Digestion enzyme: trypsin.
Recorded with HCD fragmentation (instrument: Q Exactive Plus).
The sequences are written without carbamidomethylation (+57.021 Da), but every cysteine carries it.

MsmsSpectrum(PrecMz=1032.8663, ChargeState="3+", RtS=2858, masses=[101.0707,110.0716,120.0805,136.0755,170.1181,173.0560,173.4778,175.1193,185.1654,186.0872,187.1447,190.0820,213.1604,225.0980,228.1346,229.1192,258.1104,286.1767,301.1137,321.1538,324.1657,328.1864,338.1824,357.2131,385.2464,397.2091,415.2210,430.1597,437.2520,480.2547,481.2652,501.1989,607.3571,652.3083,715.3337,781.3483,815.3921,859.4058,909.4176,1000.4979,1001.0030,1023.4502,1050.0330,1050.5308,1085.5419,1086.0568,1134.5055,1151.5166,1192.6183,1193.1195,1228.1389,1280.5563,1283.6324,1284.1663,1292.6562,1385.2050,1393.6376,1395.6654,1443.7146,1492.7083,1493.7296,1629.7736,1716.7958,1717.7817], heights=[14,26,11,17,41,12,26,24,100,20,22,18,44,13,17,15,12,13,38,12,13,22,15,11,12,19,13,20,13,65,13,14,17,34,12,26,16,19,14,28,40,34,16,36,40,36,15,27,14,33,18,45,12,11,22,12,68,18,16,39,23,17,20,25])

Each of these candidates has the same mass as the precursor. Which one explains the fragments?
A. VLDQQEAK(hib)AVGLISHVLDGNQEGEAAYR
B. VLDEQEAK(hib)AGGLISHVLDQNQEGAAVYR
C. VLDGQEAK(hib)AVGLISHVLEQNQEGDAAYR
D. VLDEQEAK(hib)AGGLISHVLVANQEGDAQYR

C, that is, VLDGQEAK(hib)AVGLISHVLEQNQEGDAAYR.

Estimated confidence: 0.90
Peak assignments:
101.07 → imm. Q
110.07 → imm. H
136.08 → imm. Y
173.06 → DG internal
175.12 → y1
185.17 → a2
186.09 → GQ internal
213.16 → b2
225.10 → SH internal
228.13 → AVG internal
229.12 → LD internal
258.11 → QE internal
286.18 → AK(hib) internal
301.11 → DGQ internal
321.15 → y2-NH3
324.17 → SHV internal
328.19 → b3
338.18 → y2
357.21 → AK(hib)A internal
385.25 → K(hib)AV internal
397.21 → EAK(hib)-H2O internal
415.22 → EAK(hib) internal
430.16 → DGQE internal
437.25 → ISHV internal
480.25 → y4
652.31 → y6
781.35 → y7
815.39 → y14²⁺
909.42 → y8
1000.50 → y18²⁺
1001.00 → y18²⁺ M+1
1023.45 → y9
1050.03 → y19²⁺
1050.53 → y19²⁺ M+1
1085.54 → y20²⁺
1151.52 → y10
1192.62 → y21²⁺
1193.12 → y21²⁺ M+1
1228.14 → y22²⁺
1280.56 → y11
1292.66 → y23²⁺
1385.21 → y25²⁺
1393.64 → y12
1492.71 → y13
1629.77 → y14
1716.80 → y15